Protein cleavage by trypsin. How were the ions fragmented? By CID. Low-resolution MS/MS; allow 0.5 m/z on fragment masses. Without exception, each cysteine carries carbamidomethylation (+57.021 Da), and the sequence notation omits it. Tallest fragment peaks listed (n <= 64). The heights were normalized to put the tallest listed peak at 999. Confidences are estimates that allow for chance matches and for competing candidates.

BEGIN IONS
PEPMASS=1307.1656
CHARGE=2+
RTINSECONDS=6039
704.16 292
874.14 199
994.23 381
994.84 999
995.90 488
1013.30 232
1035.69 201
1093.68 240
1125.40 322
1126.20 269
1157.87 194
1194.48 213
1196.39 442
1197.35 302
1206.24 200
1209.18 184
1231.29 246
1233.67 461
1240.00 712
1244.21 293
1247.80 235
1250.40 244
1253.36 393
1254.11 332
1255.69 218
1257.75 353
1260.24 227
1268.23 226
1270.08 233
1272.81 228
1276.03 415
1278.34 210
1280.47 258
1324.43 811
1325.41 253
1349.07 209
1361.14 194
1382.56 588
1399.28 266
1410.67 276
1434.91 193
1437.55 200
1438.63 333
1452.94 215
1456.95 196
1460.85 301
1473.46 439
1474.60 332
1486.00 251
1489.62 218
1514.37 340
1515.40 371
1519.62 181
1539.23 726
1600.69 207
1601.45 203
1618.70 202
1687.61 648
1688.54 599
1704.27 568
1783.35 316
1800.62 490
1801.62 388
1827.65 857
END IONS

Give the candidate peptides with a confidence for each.
LLSIASEVLSYLQAYEEASHYAR
Estimated confidence: 0.99

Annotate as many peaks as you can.
704.16 → y6
1125.40 → y9
1196.39 → y10
1324.43 → y11
1437.55 → y12
1600.69 → y13
1687.61 → y14
1800.62 → y15
1194.48 → y21++
1250.40 → y22++
1197.35 → y10 isotope
1325.41 → y11 isotope
1688.54 → y14 isotope
1801.62 → y15 isotope

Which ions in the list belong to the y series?
y6, y9, y10, y11, y12, y13, y14, y15, y21 and y22.

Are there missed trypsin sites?
None were missed.

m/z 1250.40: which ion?
m/z 1250.40 is identified as y22++, representing the last 22 residues (LSIASEVLSYLQAYEEASHYAR), charge 2+.